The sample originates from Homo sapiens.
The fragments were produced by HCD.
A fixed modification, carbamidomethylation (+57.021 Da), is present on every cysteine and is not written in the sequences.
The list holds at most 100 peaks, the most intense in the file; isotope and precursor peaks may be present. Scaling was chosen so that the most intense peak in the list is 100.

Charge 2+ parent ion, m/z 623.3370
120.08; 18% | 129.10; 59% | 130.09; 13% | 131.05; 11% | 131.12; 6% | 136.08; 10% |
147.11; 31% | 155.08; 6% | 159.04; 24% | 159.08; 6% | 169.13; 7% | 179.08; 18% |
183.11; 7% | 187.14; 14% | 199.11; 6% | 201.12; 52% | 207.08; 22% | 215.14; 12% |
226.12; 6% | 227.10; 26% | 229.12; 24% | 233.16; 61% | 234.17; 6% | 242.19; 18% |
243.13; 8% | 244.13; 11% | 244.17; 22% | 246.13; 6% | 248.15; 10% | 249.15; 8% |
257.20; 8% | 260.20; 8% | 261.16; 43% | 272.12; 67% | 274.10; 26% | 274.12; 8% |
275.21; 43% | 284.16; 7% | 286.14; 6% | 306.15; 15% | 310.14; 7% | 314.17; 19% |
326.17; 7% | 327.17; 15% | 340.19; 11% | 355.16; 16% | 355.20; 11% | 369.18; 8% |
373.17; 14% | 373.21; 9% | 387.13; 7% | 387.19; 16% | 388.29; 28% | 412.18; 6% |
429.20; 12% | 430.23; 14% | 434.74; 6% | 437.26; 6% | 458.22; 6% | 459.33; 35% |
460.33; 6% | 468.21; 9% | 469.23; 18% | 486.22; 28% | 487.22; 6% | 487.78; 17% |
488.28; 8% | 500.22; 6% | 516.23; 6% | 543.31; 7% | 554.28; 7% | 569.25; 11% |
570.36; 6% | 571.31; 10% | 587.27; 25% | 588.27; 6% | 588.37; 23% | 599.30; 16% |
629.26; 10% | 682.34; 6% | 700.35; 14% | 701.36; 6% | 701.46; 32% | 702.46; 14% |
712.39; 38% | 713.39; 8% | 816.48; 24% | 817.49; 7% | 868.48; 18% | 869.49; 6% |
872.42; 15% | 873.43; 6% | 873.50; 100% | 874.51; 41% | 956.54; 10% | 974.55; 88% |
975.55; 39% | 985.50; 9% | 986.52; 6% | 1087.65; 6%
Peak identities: 129.10 y1-H2O, 130.09 y1-NH3, 131.05 a1, 147.11 y1, 159.04 b1, 244.13 a2, 257.20 y2-H2O, 272.12 b2, 274.10 internal TGD, 275.21 y2, 286.14 internal GDL, 314.17 internal LEA, 355.16 b3-H2O, 373.17 b3, 387.19 internal LTGD, 388.29 y3, 412.18 b4-H2O, 429.20 internal DLEA, 437.26 y8²⁺, 459.33 y4, 460.33 y4 isotope, 487.78 y9²⁺, 488.28 y9²⁺ isotope, 570.36 y5-H2O, 588.37 y5, 701.46 y6, 702.46 y6 isotope, 816.48 y7, 817.49 y7 isotope, 873.50 y8, 874.51 y8 isotope, 956.54 y9-H2O, 974.55 y9, 975.55 y9 isotope, 1087.65 y10
Best match: [Carbamyl]-DLTGDLEALKK
Confidence: 99%
Calculated mass: 1244.6612 Da; Precursor mass error: -1.4 ppm; Bonds covered: 10 of 10; From protein: Rho GDP-dissociation inhibitor 2 (ARHGDIB, P52566); Location: 86-96; Order taken from the database: none